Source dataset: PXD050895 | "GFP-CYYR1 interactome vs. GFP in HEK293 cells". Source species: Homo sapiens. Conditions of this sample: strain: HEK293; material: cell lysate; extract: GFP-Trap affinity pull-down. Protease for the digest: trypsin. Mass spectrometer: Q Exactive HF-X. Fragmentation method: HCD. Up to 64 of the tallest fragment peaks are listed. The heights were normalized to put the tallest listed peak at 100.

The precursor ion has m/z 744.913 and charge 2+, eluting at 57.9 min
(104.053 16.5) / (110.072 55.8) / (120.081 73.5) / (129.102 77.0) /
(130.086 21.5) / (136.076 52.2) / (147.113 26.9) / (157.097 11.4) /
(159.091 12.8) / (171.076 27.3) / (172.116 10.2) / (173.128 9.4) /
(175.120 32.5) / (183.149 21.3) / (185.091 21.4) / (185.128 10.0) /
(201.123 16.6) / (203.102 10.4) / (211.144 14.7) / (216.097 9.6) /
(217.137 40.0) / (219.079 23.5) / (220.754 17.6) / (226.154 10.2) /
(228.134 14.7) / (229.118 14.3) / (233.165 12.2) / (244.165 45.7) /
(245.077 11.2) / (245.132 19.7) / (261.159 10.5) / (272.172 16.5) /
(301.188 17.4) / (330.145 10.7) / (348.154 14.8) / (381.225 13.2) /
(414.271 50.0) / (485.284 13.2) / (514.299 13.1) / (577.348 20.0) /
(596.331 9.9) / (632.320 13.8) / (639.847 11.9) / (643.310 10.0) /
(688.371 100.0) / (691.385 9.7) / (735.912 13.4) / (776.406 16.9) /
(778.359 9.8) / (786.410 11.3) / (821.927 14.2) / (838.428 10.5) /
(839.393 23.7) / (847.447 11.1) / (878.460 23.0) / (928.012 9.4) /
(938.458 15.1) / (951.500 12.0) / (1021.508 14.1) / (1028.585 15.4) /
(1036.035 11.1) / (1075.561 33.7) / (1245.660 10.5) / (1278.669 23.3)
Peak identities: 120.081 (immonium F), 129.102 (y1-18), 130.086 (y1-17), 136.076 (immonium Y), 147.113 (y1), 157.097 (internal-PS-28), 183.149 (a2), 185.091 (internal-PS), 201.123 (internal-DL-28), 211.144 (b2), 226.154 (y2-18), 229.118 (internal-DL), 244.165 (y2), 301.188 (y3), 330.145 (internal-PSY-18), 348.154 (internal-PSY), 414.271 (y4), 596.331 (y10^2), 639.847 (y11^2), 688.371 (y12^2), 735.912 (parent-18^2), 1028.585 (y9), 1075.561 (b9), 1245.660 (b11)
Potential peptides:
1. LPSYFVRPDLGPK: 0.99
Chemical formula: C71H109N17O18; Share of listed intensity explained: 51%; Backbone bonds with an ion: 8 of 12; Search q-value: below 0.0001; Source protein: Lysine-specific demethylase 3B (KDM3B, Q7LBC6); Residues: 1527-1539; Species: Homo sapiens; Neutral mass: 1487.811 Da